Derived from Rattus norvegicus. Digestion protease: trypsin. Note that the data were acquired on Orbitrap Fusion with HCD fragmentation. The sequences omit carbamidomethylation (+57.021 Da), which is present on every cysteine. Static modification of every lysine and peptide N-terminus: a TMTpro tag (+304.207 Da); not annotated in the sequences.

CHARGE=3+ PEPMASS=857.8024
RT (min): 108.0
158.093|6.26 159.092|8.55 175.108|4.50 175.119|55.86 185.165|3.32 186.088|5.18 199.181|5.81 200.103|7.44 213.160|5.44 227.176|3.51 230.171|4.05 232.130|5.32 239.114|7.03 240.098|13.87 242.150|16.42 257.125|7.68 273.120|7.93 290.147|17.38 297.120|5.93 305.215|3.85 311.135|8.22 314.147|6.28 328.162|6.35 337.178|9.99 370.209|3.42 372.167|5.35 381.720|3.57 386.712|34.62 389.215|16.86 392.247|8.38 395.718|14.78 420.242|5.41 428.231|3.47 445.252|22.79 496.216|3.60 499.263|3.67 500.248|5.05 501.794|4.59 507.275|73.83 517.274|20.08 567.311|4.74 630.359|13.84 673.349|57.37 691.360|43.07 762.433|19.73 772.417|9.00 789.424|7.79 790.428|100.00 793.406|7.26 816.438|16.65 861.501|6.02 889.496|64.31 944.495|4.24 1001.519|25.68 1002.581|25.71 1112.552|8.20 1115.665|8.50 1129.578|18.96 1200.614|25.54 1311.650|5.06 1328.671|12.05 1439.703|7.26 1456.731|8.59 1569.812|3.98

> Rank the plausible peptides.
SDPSVVLLQQAQGQWLQVDR 99%

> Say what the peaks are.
{"158.093": "y1-NH3", "159.092": "imm. W", "175.119": "y1", "185.165": "VL-CO internal", "186.088": "QG internal", "199.181": "LL-CO internal", "200.103": "QA internal", "213.160": "VL internal", "227.176": "LL internal", "242.150": "LQ internal", "257.125": "QQ internal", "273.120": "y2-NH3", "290.147": "y2", "305.215": "cleaved tag", "314.147": "QGQ internal", "328.162": "QQA internal", "370.209": "LQQ internal", "372.167": "GQW internal", "389.215": "y3", "392.247": "b1", "428.231": "QWL internal", "499.263": "y4-H2O", "500.248": "y4-NH3", "507.275": "b2", "517.274": "y4", "630.359": "y5", "673.349": "b4-H2O", "691.360": "b4", "762.433": "a5", "772.417": "b5-H2O", "790.428": "b5", "816.438": "y6", "861.501": "a6", "889.496": "b6", "944.495": "y7", "1001.519": "y8", "1002.581": "b7", "1112.552": "y9-NH3", "1115.665": "b8", "1129.578": "y9", "1200.614": "y10", "1311.650": "y11-NH3", "1328.671": "y11", "1439.703": "y12-NH3", "1456.731": "y12", "1569.812": "y13"}

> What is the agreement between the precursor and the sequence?
The calculated value is m/z 857.7999, and the resulting error is +3.0 ppm.

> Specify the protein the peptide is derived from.
Copine-7 (Cpne7, H1UBN0), residues 40 to 59 (shared; other genes: 1).